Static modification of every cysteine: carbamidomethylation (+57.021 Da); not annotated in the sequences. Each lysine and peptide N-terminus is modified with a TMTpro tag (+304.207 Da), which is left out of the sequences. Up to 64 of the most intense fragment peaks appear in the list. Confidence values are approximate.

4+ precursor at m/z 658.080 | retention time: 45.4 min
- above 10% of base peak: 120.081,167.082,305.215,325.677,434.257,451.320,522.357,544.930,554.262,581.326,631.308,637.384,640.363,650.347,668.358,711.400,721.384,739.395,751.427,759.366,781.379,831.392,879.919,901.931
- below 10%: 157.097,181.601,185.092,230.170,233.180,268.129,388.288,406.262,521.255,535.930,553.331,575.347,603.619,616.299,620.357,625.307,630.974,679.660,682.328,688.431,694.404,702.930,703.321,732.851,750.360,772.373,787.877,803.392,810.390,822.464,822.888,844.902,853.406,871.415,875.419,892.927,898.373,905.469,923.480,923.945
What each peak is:
451.320	y(1) +K
522.357	y(2) +A
637.384	y(3) +D
694.404	y(4) +G
751.427	y(5) +G
822.464	y(6) +A
625.307	y(9)++ +LE[+37.9469]F
803.392	y(13)++
434.257	b(1) +E
581.326	b(2) +F
668.358	b(3) +S
739.395	b(4) +A
923.480	b(6) +PS
620.357	y(3)-NH3
616.299	y(9)-H2O++
650.347	b(3)-H2O
721.384	b(4)-H2O
905.469	b(6)-H2O
406.262	a(1)
553.331	a(2)
640.363	a(3)
711.400	a(4)
157.097	int PS-CO
167.082	int PS-H2O
185.092	int PS
120.081	imm F
305.215	cleaved tag
Matches:
1. EFSAPSTPTGTLEFAGGDAK with a calcium ion in place of two protons (+37.947 Da); the site is not settled (prob. 90%)
Protein match: AHNAK nucleoprotein (Ahnak, E9Q616); Protein's organism: Mus musculus

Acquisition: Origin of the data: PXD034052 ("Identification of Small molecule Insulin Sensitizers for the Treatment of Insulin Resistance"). Source species: Mus musculus. The sample: multiplex: pooled TMTpro-16plex channels of mixed experimental conditions. Peptides were produced with trypsin as the protease. Peptides were fragmented with HCD and the spectra were recorded on Orbitrap Eclipse.